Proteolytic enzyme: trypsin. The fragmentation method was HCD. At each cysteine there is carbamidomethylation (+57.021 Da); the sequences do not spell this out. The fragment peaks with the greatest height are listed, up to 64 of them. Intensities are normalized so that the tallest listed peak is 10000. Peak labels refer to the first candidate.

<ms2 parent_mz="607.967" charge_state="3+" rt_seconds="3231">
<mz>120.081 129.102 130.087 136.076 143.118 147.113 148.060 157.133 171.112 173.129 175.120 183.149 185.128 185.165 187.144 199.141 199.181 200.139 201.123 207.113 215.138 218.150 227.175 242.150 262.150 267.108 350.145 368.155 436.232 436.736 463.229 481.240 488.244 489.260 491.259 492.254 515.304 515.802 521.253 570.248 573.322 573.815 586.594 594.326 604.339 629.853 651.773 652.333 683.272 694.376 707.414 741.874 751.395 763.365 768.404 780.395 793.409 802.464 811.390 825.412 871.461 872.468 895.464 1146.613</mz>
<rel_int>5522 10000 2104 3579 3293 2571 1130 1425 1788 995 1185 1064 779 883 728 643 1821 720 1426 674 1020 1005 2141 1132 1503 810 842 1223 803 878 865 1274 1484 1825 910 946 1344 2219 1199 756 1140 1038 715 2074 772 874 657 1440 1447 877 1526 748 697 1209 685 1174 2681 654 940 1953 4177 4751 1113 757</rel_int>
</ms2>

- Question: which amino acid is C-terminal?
  Lysine (K).

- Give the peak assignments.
  y1	147.113
y2	218.150
y5	489.260
y6	652.333
y7	780.395
b4	491.259
b5	604.339
b8	895.464
y1-18	129.102
y1-17	130.087
y2-18	200.139
y2-17	201.123
y7-17	763.365
Imm-F	120.081
Imm-Y	136.076

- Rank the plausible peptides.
  KFNTLFSGM[Oxidation]QYAEAAK (prob. 0.99)

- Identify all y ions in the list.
  y1, y2, y5, y6 and y7.

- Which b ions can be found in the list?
  b4, b5 and b8.